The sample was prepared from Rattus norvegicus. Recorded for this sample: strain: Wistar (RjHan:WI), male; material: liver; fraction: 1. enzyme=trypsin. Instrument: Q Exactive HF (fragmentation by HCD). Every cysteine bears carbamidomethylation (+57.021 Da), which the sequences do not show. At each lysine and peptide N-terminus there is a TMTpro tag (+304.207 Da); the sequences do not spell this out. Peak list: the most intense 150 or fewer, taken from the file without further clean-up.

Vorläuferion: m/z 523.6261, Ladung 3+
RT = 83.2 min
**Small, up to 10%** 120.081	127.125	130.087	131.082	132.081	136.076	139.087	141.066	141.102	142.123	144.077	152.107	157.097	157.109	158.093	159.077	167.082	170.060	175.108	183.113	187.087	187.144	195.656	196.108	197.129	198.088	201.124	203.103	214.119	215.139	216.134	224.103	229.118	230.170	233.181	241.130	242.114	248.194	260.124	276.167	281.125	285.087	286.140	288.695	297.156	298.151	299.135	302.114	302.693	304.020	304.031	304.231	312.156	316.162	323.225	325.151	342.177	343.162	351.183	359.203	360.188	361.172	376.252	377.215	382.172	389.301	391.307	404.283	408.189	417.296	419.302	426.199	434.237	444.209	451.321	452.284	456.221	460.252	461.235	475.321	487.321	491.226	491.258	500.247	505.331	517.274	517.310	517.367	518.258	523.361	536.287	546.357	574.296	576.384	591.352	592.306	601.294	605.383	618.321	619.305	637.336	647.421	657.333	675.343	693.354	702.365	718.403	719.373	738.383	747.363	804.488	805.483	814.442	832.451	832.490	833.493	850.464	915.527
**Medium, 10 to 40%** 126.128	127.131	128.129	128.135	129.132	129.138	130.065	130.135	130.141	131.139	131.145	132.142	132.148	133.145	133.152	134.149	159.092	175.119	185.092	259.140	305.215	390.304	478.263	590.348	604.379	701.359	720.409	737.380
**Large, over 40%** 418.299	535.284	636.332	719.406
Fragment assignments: 175.119 [y1]; 276.167 [y2]; 377.215 [y3]; 478.263 [y4]; 535.284 [y5]; 636.332 [y6]; 737.380 [y7]; 850.464 [y8]; 418.299 [b1]; 604.379 [b2]; 719.406 [b3]; 832.490 [b4]; 157.109 [y1-H2O]; 158.093 [y1-NH3]; 259.140 [y2-NH3]; 359.203 [y3-H2O]; 360.188 [y3-NH3]; 460.252 [y4-H2O]; 461.235 [y4-NH3]; 517.274 [y5-H2O]; 518.258 [y5-NH3]; 618.321 [y6-H2O]; 619.305 [y6-NH3]; 719.373 [y7-H2O]; 832.451 [y8-H2O]; 915.527 [b5-H2O]; 390.304 [a1]; 576.384 [a2]; 131.082 [int. TG-CO]; 141.066 [int. TG-H2O]; 159.077 [int. TG]; 175.108 [int. TT-CO]; 185.092 [int. TT-H2O]; 187.144 [int. LT-CO]; 197.129 [int. LT-H2O]; 201.124 [int. DL-CO]; 203.103 [int. TT]; 215.139 [int. LT]; 229.118 [int. DL]; 242.114 [int. TTG-H2O]; 260.124 [int. TTG]; 302.114 [int. WD]; 361.172 [int. TTGT]; 159.092 [imm. W]; 305.215 [whole tag]; 126.128 [reporter ion]; 127.125 [reporter ion]; 127.131 [reporter ion]; 128.129 [reporter ion]; 128.135 [reporter ion]; 129.132 [reporter ion]; 129.138 [reporter ion]; 130.135 [reporter ion]; 130.141 [reporter ion]; 131.139 [reporter ion]; 131.145 [reporter ion]; 132.142 [reporter ion]; 132.148 [reporter ion]; 133.145 [reporter ion]; 133.152 [reporter ion]; 134.149 [reporter ion]; 391.307 [a1 M+1]; 419.302 [b1 M+1]; 536.287 [y5 M+1]; 605.383 [b2 M+1]; 637.336 [y6 M+1]; 720.409 [b3 M+1]; 738.383 [y7 M+1]; 833.493 [b4 M+1]
Peptide candidates:
#1 LWDLTTGTTTR (firm, 99%)
PTMs: only the fixed ones | Mass error: +2.2 ppm | Explained intensity: 77% | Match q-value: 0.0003 | Protein: Small ribosomal subunit protein RACK1 (Rack1, P63245) | Precursor neutral mass: 1567.856 Da